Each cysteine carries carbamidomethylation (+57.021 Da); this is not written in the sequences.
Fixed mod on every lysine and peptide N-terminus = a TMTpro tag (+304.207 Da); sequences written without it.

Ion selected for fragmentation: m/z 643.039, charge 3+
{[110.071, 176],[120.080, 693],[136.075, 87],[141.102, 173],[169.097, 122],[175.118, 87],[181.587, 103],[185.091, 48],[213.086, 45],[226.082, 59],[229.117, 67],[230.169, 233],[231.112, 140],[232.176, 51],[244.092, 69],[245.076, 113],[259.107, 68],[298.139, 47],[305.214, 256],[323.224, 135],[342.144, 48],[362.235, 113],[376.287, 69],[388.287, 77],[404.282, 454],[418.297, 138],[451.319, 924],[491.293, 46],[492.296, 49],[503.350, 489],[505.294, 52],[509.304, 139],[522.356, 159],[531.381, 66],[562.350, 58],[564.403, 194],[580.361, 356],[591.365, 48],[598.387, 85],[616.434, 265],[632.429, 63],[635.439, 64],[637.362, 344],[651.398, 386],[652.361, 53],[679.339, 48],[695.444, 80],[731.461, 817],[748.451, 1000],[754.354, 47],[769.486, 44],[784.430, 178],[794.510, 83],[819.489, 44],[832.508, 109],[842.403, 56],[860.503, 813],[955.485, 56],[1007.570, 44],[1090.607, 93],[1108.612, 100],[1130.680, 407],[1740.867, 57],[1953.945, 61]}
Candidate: VVLDEFTAPAEK
ID confidence: 0.99
Other candidates: none
Modifications: only the fixed ones | Monoisotopic mass: 1926.0959 Da | Bond coverage: 11 of 11 | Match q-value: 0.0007
Peak labels: 748.451 [y4], 451.319 [y1], 731.461 [b4], 860.503 [b5], 120.080 [imm F], 503.350 [b2], 404.282 [b1], 651.398 [y3], 580.361 [y2], 637.362 [p-NH3+++], 616.434 [b3], 305.214 [cleaved tag], 141.102 [AP-CO internal], 169.097 [AP internal], 245.076 [DE internal], 832.508 [a5], 1108.612 [b7], 1090.607 [b7-H2O], 376.287 [a1], 229.117 [LD internal], 562.350 [y2-H2O], 298.139 [PAE internal], 819.489 [y5], 1007.570 [b6]

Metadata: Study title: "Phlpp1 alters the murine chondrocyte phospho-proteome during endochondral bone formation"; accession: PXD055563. Organism(s): Mus musculus. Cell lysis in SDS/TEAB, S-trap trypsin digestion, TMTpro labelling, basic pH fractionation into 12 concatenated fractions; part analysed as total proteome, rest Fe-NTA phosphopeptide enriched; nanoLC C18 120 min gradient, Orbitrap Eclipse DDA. Sample details: material: chondrocytes; extract: total protein (unenriched); fraction: 03. The protein sample was treated with trypsin for digestion.